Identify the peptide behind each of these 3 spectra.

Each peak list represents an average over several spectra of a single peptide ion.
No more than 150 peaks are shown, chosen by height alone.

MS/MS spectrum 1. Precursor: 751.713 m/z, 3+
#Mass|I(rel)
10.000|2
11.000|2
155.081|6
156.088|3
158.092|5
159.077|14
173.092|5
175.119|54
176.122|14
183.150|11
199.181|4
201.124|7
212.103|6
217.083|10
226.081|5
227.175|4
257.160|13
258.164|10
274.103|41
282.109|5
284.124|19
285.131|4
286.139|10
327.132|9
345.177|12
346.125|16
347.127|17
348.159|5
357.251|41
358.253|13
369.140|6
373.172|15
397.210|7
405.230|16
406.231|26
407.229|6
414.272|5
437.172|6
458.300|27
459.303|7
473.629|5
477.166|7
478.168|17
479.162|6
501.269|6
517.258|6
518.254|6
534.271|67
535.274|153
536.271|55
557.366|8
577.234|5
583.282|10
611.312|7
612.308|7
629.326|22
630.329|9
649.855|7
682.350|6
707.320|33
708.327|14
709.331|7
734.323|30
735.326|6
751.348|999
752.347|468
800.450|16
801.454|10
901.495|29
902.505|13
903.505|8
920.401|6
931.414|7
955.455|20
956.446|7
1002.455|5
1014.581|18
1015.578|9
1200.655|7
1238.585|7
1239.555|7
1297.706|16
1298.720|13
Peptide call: TGDVKQPN[+0.9840]DPGEITNEVTPIK
How sure: 0.99
Modified residues: deamidation on N8
Share of listed intensity explained: 16%
Protein match: Quinoprotein glucose dehydrogenase (gcd, P15877)
Protein positions: 202-222
Order not shown by the fragments: T1-G2, P7-D9, G11-E12, N15-E16, P19-K21
Matched peaks:
357.251: y3
274.103: b3
901.495: y8
458.300: y4
629.326: b6
284.124: int(PGE)
1014.581: y9
800.450: y7
1297.706: y12
373.172: b4
159.077: b2
902.505: y8 isotope
1298.720: y12 isotope
358.253: y3 isotope
345.177: a4
801.454: y7 isotope
1015.578: y9 isotope
630.329: b6 isotope
903.505: y8 2nd isotope
557.366: y5
397.210: int(PGEI)
956.446: b9
459.303: y4 isotope
1200.655: y11
1239.555: b12
612.308: b6-NH3
611.312: b6-H2O
501.269: b5
285.131: int(PGE) isotope

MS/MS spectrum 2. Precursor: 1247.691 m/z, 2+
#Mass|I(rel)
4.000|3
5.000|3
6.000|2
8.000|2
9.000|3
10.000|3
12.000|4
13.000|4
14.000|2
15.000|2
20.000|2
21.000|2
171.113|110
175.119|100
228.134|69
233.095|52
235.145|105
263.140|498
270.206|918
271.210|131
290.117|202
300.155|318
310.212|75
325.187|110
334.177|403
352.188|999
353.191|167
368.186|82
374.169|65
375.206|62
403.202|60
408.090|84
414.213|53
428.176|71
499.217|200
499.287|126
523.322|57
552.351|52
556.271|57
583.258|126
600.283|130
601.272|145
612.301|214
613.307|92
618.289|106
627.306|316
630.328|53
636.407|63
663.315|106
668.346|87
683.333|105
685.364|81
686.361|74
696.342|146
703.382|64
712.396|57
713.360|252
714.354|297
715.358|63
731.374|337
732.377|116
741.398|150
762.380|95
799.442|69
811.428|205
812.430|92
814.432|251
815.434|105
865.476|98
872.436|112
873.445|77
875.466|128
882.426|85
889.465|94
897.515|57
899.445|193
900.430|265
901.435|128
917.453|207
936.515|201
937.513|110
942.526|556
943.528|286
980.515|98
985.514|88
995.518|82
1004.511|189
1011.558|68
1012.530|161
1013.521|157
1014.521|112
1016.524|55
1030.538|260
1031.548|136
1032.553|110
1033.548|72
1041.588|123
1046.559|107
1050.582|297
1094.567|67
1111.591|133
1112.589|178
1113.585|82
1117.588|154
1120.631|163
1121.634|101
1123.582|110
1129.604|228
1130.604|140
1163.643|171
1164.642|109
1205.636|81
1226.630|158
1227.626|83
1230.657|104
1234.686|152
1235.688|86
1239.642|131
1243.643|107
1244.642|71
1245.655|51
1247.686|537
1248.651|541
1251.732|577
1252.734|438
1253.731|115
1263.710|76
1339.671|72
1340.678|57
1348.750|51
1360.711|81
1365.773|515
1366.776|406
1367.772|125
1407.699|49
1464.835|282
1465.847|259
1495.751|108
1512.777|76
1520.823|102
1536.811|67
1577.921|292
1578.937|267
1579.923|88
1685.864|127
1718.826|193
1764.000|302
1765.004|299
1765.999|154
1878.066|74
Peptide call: TMGLTNLWLVNPLVKPDSQAIAL
How sure: 0.99
Modified residues: none
Share of listed intensity explained: 52%
Protein match: tRNA (cytidine/uridine-2'-O-)-methyltransferase TrmJ (trmJ, P0AE01)
Protein positions: 27-49
Order not shown by the fragments: T1-M2, T5-N6, P12-L13, P16-L23
Matched peaks:
1251.732: y12
942.526: y9
1247.686: precursor^2
1365.773: y13
1252.734: y12 isotope
1366.776: y13 isotope
731.374: b7
1764.000: y16
1765.004: y16 isotope
714.354: b7-NH3
1577.921: y15
943.528: y9 isotope
1464.835: y14
1578.937: y15 isotope
900.430: b8-NH3
1030.538: b9
1465.847: y14 isotope
713.360: b7-H2O
814.432: y8
1129.604: b10
612.301: int(PDSQAI)
917.453: b8
290.117: b3
499.217: int(PDSQA)
899.445: b8-H2O
1112.589: b10-NH3
1012.530: b9-H2O
1226.630: b11-NH3
1013.521: b9-NH3
1765.999: y16 2nd isotope
1130.604: b10 isotope
1031.548: b9 isotope
1111.591: b10-H2O
600.283: b6-H2O
901.435: b8-NH3 isotope
1367.772: y13 2nd isotope
1041.588: y10
732.377: b7 isotope
1253.731: y12 2nd isotope
1014.521: b9-NH3 isotope
1032.553: b9 2nd isotope
171.113: int(GL)
325.187: int(NPL)
1243.643: b11
618.289: b6
815.434: y8 isotope
889.465: a8
613.307: int(PDSQAI) isotope
1579.923: y15 2nd isotope
1227.626: b11-NH3 isotope
1113.585: b10-NH3 isotope
310.212: int(PLV)
1033.548: b9 3rd isotope
1244.642: b11 isotope
428.176: int(PDSQ)
228.134: int(NL)
703.382: a7
715.358: b7-NH3 isotope
375.206: a4
403.202: b4
414.213: int(NLW)
233.095: b2
1348.750: y13-NH3
1245.655: b11 2nd isotope

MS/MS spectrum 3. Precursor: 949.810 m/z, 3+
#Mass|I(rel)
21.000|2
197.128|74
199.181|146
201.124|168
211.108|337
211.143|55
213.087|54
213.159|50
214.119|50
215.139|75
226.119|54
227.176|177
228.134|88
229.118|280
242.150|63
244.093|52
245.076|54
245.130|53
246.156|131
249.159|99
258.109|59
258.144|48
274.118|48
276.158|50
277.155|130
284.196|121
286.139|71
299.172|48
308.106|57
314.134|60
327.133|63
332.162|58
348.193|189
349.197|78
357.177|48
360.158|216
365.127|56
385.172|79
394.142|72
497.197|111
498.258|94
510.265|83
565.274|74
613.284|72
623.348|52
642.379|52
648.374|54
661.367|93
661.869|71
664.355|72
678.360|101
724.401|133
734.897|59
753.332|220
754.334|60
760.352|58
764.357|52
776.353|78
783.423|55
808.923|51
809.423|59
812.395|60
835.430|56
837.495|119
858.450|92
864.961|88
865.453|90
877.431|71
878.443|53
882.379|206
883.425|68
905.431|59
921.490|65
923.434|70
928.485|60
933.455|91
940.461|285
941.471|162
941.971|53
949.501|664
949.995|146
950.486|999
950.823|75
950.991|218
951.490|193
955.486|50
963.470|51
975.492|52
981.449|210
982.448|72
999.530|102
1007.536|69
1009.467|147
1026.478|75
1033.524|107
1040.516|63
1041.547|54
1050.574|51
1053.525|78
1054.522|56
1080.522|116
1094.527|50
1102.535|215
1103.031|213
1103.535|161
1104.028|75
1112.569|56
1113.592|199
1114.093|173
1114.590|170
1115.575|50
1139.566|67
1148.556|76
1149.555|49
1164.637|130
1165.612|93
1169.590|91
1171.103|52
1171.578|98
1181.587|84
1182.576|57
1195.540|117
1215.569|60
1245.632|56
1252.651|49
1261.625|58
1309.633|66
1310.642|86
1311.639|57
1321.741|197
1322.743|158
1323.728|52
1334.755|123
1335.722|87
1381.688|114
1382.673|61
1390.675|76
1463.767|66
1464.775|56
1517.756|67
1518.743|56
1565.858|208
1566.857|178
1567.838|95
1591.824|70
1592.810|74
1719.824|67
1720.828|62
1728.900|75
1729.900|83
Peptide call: [+42.0106]-SVMFDPDTAIYPFPPKPTPLSIDEK
How sure: 0.90
Modified residues: acetylation on the N-terminus
Share of listed intensity explained: 26%
Protein match: Quinolinate synthase (nadA, P11458)
Protein positions: 2-26
Order not shown by the fragments: S1-V2, P6-D7, T8-A9, P14-K16, P17-D23, E24-K25
Matched peaks:
211.108: b2-H2O
229.118: b2
360.158: b3
1565.858: y14
1113.592: y20^2
1321.741: y12
348.193: int(AIY)
1566.857: y14 isotope
1114.093: y20^2 isotope
1114.590: y20^2 2nd isotope
201.124: a2
1322.743: y12 isotope
999.530: y9
1567.838: y14 2nd isotope
498.258: int(PDTAI)
661.367: y12^2
865.453: y15^2 isotope
864.961: y15^2
1729.900: y15 isotope
385.172: int(PDTA)
349.197: int(AIY) isotope
1728.900: y15
394.142: int(MFD)
661.869: y12^2 isotope
1007.536: y18^2
921.490: y16^2
314.134: int(PDT)
734.897: y13^2
332.162: a3
783.423: y14^2
1323.728: y12 2nd isotope
1171.103: y21^2
276.158: y2
258.144: y2-H2O

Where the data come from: Species of origin: Escherichia coli. Which fragmentation method? HCD.